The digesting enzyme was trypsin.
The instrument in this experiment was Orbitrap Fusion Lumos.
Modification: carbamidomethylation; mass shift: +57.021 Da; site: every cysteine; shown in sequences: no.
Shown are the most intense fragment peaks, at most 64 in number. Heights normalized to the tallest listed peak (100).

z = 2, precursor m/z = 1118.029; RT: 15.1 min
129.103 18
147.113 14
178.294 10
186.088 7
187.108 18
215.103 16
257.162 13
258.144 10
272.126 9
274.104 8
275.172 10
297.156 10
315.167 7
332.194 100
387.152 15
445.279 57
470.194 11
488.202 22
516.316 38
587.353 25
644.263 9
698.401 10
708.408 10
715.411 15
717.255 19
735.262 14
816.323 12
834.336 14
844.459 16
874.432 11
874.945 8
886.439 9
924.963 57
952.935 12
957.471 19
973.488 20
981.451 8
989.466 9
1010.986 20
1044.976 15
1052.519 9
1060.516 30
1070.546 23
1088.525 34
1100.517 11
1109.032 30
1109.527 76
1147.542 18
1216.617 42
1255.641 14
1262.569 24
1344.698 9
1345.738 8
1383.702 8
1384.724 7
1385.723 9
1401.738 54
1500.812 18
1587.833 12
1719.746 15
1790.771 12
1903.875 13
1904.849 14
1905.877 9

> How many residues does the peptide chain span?
Residue count: 21.

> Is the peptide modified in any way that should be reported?
No.

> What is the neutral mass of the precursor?
2234.043 Da, where the mass equals 2 times (m/z − 1.00728).

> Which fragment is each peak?
- 129.103: y1-H2O
- 147.113: y1
- 186.088: int. GQ
- 187.108: a2
- 215.103: b2
- 257.162: y2-H2O
- 258.144: y2-NH3
- 272.126: b3
- 274.104: int. GDT
- 275.172: y2
- 315.167: y3-NH3
- 332.194: y3
- 387.152: b4
- 445.279: y4
- 470.194: b5-H2O
- 488.202: b5
- 516.316: y5
- 587.353: y6
- 715.411: y7
- 717.255: b7-H2O
- 735.262: b7
- 816.323: b8-H2O
- 834.336: b8
- 844.459: y8
- 874.432: y16²⁺
- 924.963: y17²⁺
- 973.488: y9
- 1010.986: y19²⁺
- 1044.976: b20²⁺
- 1060.516: y20²⁺
- 1088.525: y10
- 1109.032: p-H2O²⁺
- 1109.527: p-NH3²⁺
- 1147.542: b11
- 1216.617: y11
- 1262.569: b12
- 1344.698: y12
- 1384.724: y13-NH3
- 1385.723: y13-NH3+i
- 1401.738: y13
- 1500.812: y14
- 1587.833: y15
- 1719.746: b16
- 1790.771: b17
- 1903.875: b18

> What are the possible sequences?
DVGDTCSVGKKDEEQAALGQK
Match confidence: 99%